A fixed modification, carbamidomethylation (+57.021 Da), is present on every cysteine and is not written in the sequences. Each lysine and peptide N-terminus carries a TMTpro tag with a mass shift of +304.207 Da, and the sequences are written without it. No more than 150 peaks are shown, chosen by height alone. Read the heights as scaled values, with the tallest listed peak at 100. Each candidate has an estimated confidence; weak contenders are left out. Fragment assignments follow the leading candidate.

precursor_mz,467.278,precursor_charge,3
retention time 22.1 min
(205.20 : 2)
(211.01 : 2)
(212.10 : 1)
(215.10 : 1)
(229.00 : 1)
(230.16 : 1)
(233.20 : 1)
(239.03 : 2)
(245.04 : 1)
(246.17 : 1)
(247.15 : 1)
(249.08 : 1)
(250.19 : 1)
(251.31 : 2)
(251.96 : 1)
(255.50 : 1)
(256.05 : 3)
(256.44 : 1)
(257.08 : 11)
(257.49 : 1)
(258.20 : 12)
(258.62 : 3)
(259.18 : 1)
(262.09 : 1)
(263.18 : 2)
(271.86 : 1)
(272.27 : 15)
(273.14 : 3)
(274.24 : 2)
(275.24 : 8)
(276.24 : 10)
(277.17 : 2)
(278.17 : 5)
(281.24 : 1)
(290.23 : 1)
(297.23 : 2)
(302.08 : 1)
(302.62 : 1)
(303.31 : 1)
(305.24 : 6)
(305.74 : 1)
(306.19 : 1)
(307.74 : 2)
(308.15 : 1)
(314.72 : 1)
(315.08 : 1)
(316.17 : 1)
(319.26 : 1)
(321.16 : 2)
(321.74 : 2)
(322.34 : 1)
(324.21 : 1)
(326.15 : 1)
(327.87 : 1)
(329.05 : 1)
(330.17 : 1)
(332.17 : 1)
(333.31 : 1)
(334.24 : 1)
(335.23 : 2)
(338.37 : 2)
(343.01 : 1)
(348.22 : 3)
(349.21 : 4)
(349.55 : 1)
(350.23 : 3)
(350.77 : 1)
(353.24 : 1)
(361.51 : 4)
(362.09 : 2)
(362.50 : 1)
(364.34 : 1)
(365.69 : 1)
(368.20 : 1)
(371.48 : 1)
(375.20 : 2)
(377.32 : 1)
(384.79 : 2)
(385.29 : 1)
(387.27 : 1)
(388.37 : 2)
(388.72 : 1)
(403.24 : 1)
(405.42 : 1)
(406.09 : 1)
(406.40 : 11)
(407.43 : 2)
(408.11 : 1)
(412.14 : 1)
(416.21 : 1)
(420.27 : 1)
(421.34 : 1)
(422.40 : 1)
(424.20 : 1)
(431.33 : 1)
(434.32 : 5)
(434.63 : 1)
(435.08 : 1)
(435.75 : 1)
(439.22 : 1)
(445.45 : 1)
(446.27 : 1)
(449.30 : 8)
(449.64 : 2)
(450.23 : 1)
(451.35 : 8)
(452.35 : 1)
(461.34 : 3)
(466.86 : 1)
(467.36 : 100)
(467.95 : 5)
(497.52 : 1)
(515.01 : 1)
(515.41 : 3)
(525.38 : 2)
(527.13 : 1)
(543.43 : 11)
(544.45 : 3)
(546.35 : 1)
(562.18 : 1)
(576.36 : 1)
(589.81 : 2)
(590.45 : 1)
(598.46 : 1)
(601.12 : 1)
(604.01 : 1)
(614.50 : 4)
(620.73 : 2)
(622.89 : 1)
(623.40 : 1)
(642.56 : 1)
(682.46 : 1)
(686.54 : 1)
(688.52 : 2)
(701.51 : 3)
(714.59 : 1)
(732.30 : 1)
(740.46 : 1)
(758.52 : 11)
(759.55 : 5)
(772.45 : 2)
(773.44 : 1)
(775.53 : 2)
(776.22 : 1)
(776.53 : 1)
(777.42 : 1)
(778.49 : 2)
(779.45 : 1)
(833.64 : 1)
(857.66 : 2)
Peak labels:
| m/z | ion |
|---|---|
| 451.35 | y1+ +K |
| 614.50 | y2+ +Y |
| 701.51 | y3+ +S |
| 758.52 | y4+ +G |
| 857.66 | y5+ +V |
| 406.40 | b1+ +T |
| 543.43 | b2+ +H |
| 272.27 | b2++ |
| 642.56 | b3+ +V |
| 321.74 | b3++ |
| 525.38 | b2-H2O+ |
| 515.41 | a2+ |
| 407.43 | b1+ M+1 |
| 452.35 | y1+ M+1 |
| 544.45 | b2+ M+1 |
| 759.55 | y4+ M+1 |
Interpretation: THVGSYK
How sure: very strong
Modified residues: only the fixed ones; Share of listed intensity explained: 21%; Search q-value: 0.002; Organism: Homo sapiens; Measured neutral mass: 1398.812 Da

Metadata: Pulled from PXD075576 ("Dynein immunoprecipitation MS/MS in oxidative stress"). Taxonomy: Homo sapiens. The sample was digested using trypsin. The fragmentation method was HCD, and the measurements were made on Orbitrap Eclipse. Low-resolution MS/MS; allow 0.5 m/z on fragment masses.